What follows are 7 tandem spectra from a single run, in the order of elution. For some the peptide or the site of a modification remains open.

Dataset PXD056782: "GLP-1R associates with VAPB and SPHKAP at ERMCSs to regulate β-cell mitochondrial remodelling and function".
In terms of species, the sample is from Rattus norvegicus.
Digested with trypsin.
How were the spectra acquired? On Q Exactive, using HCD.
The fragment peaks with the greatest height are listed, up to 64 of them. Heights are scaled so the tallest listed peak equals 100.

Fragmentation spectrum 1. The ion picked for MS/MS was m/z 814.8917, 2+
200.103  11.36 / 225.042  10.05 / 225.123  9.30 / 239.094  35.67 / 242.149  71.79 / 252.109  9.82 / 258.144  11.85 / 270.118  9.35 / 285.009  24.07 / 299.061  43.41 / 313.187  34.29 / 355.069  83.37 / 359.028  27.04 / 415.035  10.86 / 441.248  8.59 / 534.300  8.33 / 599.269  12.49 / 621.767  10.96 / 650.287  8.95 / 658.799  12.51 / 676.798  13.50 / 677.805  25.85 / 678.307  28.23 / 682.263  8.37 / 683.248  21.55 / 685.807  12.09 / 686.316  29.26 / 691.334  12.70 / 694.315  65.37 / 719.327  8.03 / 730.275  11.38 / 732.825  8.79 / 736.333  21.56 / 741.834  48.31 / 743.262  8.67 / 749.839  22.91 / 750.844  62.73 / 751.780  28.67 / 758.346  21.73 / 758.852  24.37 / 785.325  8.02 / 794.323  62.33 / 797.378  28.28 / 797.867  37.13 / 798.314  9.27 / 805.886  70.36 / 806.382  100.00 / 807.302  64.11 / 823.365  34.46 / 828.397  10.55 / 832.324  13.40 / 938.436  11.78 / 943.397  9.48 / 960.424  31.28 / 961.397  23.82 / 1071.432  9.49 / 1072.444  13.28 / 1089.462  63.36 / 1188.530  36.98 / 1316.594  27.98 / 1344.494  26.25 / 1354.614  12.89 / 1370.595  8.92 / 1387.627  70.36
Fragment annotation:
806.382: precursor-NH3++
242.149: b2
805.886: precursor-H2O++
1387.627: y12
694.315: y12++
1089.462: y9
741.834: b13++
1188.530: y10
313.187: b3
678.307: b12++ isotope
1316.594: y11
677.805: b12++
758.852: y13++ isotope
749.839: y13-NH3++
758.346: y13++
1072.444: y9-NH3
1354.614: b12
691.334: b6
658.799: y11++
685.807: y12-NH3++
258.144: y2-NH3
938.436: y8
200.103: internal QA
828.397: b7
225.123: b2-NH3
650.287: y11-NH3++
1370.595: y12-NH3
732.825: b13-H2O++
441.248: b4
First choice: LQAQVEHSHSSQQK and a sodium ion in place of a proton (+21.982 Da), position not fixed by the fragments (90%)
Protein match: Golgin A3 (Golga3, D3ZLD5)
Protein positions: 445-458
Species: Rattus norvegicus

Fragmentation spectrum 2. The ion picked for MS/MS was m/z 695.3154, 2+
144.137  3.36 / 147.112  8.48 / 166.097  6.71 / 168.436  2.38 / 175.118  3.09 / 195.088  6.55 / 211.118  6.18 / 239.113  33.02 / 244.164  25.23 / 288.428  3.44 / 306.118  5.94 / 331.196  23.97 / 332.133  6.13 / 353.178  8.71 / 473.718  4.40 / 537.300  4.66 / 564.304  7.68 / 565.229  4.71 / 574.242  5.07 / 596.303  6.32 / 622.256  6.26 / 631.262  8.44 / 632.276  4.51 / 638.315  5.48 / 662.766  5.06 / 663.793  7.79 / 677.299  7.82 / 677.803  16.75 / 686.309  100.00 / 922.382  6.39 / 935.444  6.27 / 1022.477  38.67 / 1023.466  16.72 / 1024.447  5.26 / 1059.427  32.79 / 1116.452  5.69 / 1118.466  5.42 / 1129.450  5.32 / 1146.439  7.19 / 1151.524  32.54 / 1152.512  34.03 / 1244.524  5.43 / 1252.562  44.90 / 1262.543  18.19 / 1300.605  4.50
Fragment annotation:
686.309: precursor-H2O++
1252.562: y12
1022.477: y10
239.113: b2
1059.427: b10
1151.524: y11
244.164: y2
331.196: y3
147.112: y1
935.444: y9
622.256: b12++
211.118: a2
First choice: HTESGPAELDSPK plus a sodium ion in place of a proton (+21.982 Da), site not determined (90%)
Protein match: protein-serine/threonine phosphatase (Ppm1b, A0A0G2K7Q5)
Protein positions: 472-484
Species: Rattus norvegicus

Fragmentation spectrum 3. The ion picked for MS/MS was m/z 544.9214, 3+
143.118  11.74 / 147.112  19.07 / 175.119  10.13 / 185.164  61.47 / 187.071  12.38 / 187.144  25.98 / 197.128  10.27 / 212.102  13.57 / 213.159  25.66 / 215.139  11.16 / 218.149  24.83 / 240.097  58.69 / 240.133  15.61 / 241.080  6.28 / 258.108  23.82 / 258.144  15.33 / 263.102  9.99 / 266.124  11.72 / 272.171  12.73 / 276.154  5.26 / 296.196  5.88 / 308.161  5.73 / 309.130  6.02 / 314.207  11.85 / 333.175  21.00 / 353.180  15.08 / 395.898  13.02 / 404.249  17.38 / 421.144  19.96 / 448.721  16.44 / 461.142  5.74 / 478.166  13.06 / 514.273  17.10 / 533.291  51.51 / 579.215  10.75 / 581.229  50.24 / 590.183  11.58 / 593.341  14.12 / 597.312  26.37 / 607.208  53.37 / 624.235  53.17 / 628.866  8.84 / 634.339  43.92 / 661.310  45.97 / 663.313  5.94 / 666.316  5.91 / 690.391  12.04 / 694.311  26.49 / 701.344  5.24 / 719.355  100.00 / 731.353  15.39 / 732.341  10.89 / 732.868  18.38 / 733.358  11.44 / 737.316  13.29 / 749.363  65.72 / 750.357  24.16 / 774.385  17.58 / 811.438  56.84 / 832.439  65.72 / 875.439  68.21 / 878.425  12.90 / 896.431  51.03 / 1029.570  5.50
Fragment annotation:
749.363: y6
607.208: b5-NH3
624.235: b5
533.291: y4
896.431: y7
634.339: y5
421.144: b3-NH3
147.112: y1
404.249: y3
448.721: y7++
731.353: y6-H2O
258.144: y2-H2O
737.316: b6
478.166: b4-NH3
878.425: y7-H2O
732.341: y6-NH3
309.130: b2
276.154: y2
First choice: (+43.01)-HQEGEIFDTEKEK (90%)
Precursor mass error: -0.2 ppm
Bond coverage: 9 of 12

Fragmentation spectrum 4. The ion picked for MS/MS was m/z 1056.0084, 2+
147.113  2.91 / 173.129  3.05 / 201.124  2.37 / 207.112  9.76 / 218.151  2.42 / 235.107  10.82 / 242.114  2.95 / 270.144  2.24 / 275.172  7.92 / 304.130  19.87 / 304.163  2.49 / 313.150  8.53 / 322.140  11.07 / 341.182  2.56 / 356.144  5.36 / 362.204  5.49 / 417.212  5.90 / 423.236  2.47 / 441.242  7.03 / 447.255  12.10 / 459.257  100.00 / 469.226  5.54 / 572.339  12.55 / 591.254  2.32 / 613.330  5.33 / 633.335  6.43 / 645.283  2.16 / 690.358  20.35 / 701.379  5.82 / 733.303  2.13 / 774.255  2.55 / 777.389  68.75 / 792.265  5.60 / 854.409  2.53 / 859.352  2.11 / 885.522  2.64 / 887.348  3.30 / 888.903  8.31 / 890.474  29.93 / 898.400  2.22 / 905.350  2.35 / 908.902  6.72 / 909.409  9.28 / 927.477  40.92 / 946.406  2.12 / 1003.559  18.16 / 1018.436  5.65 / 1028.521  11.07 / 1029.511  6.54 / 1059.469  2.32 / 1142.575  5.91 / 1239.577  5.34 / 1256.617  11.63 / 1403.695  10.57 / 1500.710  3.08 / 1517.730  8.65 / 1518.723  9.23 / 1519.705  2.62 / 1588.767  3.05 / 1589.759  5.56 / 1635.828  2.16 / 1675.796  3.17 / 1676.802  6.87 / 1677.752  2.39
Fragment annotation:
459.257: y5
927.477: y9
304.130: b3-H2O
572.339: y6
1256.617: y12
322.140: b3
1028.521: y10
235.107: b2
1403.695: y13
207.112: a2
1518.723: y14 isotope
1517.730: y14
313.150: internal NTP
275.172: y3
441.242: y5-H2O
1676.802: y16 isotope
1142.575: y11
417.212: b4-H2O
701.379: y7
1589.759: y15 isotope
469.226: internal PEEI
362.204: y4
356.144: internal PEE
1239.577: y12-NH3
1675.796: y16
1500.710: y14-NH3
1588.767: y15
242.114: internal PSG
147.113: y1
854.409: b8
218.151: y2
201.124: y2-NH3
First choice: SFSLSANFNNTPEEIPSGAK isolated at M+1 (99%)
Bond coverage: 17 of 19
Protein match: Zinc finger protein with KRAB and SCAN domains 1 (Zkscan1, Q4KLI1)
Protein positions: 355-374
Species: Rattus norvegicus

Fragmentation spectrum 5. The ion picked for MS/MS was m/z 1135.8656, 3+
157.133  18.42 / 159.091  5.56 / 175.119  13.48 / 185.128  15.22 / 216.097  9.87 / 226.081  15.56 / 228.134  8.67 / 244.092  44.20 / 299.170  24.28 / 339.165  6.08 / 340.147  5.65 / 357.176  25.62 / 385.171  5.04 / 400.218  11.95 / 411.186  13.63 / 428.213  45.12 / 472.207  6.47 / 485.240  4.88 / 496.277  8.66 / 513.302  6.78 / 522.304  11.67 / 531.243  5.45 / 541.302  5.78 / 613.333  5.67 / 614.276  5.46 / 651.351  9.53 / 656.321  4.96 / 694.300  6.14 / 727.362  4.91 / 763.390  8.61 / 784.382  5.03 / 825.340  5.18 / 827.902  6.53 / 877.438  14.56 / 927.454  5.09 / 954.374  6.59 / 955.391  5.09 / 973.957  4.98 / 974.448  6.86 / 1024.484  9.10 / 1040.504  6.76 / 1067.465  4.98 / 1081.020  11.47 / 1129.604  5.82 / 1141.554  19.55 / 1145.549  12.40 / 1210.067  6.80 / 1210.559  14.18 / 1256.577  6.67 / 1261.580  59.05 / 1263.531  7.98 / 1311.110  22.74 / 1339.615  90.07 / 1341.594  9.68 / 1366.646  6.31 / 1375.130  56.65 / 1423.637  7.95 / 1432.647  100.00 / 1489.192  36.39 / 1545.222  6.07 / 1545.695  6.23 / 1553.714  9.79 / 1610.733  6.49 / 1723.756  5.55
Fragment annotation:
1432.647: y24++
1339.615: y22++
1261.580: y20++
1375.130: y23++
428.213: b4
244.092: internal NE
1489.192: y25++
357.176: internal LNE
299.170: b3
1311.110: y21++
1141.554: y9
157.133: a2
226.081: internal NE-H2O
185.128: b2
877.438: y7
1210.559: y19++ isotope
411.186: b4-NH3
175.119: y1
1145.549: y18++
400.218: a4
522.304: y4
1081.020: y17++
216.097: internal NE-CO
1553.714: y26++
651.351: y5
1024.484: y16++
228.134: internal LN
763.390: y12++
1423.637: y24-H2O++
1210.067: y19++
513.302: a5
1040.504: y8
1256.577: y10
827.902: y13++
1610.733: y27++
472.207: internal NEID
339.165: internal LNE-H2O
541.302: b5
784.382: b8
973.957: y15++
656.321: b6
727.362: b7
First choice: ALNEIDAGVCEELTYEEIRDTYPEEYALR isolated at M+1 (99%)
Bond coverage: 22 of 28
Protein match: 6-phosphofructo-2-kinase/fructose-2,6-bisphosphatase 3 (Pfkfb3, O35552)
Protein positions: 320-348
Species: Rattus norvegicus

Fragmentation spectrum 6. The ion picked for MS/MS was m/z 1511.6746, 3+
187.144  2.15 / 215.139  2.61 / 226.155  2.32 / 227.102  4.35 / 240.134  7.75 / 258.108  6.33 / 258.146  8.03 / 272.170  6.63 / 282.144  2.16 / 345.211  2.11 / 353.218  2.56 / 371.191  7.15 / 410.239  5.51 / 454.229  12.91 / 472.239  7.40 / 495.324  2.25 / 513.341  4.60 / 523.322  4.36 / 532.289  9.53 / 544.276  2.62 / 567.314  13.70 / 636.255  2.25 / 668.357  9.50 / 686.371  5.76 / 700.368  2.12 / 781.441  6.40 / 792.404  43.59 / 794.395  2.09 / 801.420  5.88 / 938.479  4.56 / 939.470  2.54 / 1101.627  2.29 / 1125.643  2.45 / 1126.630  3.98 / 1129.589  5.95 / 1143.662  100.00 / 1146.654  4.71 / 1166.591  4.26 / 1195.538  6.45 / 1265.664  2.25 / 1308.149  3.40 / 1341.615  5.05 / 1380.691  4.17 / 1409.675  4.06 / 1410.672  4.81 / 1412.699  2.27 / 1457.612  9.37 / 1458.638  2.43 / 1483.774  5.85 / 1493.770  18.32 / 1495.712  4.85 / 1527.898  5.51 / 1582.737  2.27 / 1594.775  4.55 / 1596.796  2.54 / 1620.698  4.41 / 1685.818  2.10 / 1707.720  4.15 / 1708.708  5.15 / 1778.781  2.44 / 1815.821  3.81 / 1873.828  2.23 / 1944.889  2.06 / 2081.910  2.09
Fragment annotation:
792.404: y6
532.289: y4
1457.612: y12
258.146: b3
240.134: b3-H2O
272.170: y2
1195.538: y10
410.239: b5-H2O
1620.698: y13
523.322: b6-H2O
1707.720: y14
353.218: b4-H2O
1778.781: y15
1582.737: b15-H2O
First choice: GVTIGIMDDGIDYLHPDLAYNYNSDASYDFSSNDPYPYPR isolated at M+2 (55%); alternatively another sequence or form (45%)

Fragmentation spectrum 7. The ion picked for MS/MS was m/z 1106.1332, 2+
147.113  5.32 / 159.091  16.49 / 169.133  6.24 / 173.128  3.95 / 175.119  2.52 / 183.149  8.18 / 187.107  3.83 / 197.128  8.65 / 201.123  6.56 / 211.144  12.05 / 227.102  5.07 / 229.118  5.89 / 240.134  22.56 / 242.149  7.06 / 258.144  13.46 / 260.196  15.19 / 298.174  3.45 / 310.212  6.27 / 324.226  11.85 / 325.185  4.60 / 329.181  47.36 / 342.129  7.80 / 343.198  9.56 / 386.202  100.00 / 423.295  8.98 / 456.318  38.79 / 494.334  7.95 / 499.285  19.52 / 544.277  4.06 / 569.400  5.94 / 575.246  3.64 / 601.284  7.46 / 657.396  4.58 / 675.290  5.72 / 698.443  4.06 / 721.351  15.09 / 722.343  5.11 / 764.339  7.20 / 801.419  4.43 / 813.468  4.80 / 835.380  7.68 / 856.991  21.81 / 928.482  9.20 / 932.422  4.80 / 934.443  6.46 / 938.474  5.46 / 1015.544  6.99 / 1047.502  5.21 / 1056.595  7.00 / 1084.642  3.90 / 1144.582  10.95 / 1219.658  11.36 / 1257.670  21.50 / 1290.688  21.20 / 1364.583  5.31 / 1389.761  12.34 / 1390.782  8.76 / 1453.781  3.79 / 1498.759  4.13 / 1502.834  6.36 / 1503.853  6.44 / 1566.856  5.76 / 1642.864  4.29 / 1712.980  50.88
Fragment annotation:
386.202: b4
1712.980: y15
329.181: b3
456.318: y4
240.134: b2-H2O
856.991: y15++
1290.688: y11
499.285: b5
260.196: y2
258.144: b2
1389.761: y12
211.144: internal LP
324.226: internal LPL
1219.658: y10
423.295: internal PLLV
197.128: internal PV
183.149: internal LP-CO
494.334: internal PLLVA
242.149: internal LAG
1056.595: y9
1502.834: y13
310.212: internal IPV
169.133: internal PV-CO
569.400: y5
147.113: y1
813.468: y7
657.396: internal PLLVAY
1642.864: b15
698.443: y6
First choice: (+43.01)-TLAGLPLLVAYKDDEIPVLK (90%)
Precursor mass error: -2.0 ppm
Bond coverage: 15 of 19